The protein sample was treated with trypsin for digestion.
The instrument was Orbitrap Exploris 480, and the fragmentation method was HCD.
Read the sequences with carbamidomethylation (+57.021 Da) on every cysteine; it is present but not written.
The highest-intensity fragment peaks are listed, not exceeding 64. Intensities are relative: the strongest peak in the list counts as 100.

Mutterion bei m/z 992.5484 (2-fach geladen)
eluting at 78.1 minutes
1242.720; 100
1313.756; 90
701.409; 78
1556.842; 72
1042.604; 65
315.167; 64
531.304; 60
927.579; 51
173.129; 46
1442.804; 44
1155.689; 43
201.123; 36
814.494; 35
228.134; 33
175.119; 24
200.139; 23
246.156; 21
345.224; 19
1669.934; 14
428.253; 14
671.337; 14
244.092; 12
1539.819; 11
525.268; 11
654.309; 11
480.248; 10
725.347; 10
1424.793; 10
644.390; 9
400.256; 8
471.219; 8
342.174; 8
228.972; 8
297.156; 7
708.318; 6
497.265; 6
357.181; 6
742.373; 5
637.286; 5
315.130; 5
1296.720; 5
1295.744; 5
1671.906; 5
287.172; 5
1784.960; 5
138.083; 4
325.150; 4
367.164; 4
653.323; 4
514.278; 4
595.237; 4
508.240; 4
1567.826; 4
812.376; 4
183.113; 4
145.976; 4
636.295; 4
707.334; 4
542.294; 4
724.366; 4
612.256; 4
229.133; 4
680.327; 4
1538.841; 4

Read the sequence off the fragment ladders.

The precursor is at m/z 992.5484, its charge is 2+, and its neutral mass is 1983.082 Da.

y series (read from the C-terminus; start 19.018, water plus a proton):
y1 175.119: +156.101 = R
y2 246.156: +71.037 = A
y3 345.224: +99.068 = V
y4 531.304: +186.080 = W
y5 644.390: +113.086 = L/I
y6 701.409: +57.019 = G
y7 814.494: +113.085 = L/I
y8 927.579: +113.085 = L/I
y9 1042.604: +115.025 = D
y10 1155.689: +113.085 = L/I
y11 1242.720: +87.031 = S
y12 1313.756: +71.036 = A
y13 1442.804: +129.048 = E
y14 1556.842: +114.038 = N
y15 1669.934: +113.092 = L/I
Delta (MH+ - last y): 314.16 = a gap that may be K + W, or Q + W (this step gives no order)

Reading the b ions from the N-terminus, with a proton (1.007) as the start:
b2 201.123: +200.116 = a gap that may be L/I + S, or T + V (this step gives no order)
b3 315.167: +114.044 = N
b4 428.253: +113.086 = L/I
b5 542.294: +114.041 = N
b6 671.337: +129.043 = E
b7 742.373: +71.036 = A

Sequence with mass gaps: <gap 200.116>NLNEASLDLLGLWVAR. Leu and Ile weigh the same, so both are written L.

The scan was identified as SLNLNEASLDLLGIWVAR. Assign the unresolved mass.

Gap 200.116 -> SL (200.116)
Total: 1983.079 Da calculated, 1983.082 Da from the precursor.

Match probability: 0.99
Assigned peaks:
| m/z | ion |
|---|---|
| 175.119 | y1+ |
| 246.156 | y2+ |
| 345.224 | y3+ |
| 531.304 | y4+ |
| 644.390 | y5+ |
| 701.409 | y6+ |
| 814.494 | y7+ |
| 927.579 | y8+ |
| 1042.604 | y9+ |
| 1155.689 | y10+ |
| 1242.720 | y11+ |
| 1313.756 | y12+ |
| 1442.804 | y13+ |
| 1556.842 | y14+ |
| 1669.934 | y15+ |
| 201.123 | b2+ |
| 315.167 | b3+ |
| 428.253 | b4+ |
| 542.294 | b5+ |
| 671.337 | b6+ |
| 742.373 | b7+ |
| 229.133 | y2-NH3+ |
| 514.278 | y4-NH3+ |
| 1295.744 | y12-H2O+ |
| 1296.720 | y12-NH3+ |
| 1424.793 | y13-H2O+ |
| 1538.841 | y14-H2O+ |
| 1539.819 | y14-NH3+ |
| 183.113 | b2-H2O+ |
| 297.156 | b3-H2O+ |
| 525.268 | b5-NH3+ |
| 653.323 | b6-H2O+ |
| 654.309 | b6-NH3+ |
| 724.366 | b7-H2O+ |
| 725.347 | b7-NH3+ |
| 812.376 | b8-NH3+ |
| 173.129 | a2+ |
| 287.172 | a3+ |
| 400.256 | a4+ |
| 200.139 | int LN-CO |
| 228.134 | int LN |
| 244.092 | int NE |
| 315.130 | int NEA |
| 471.219 | int NLNE |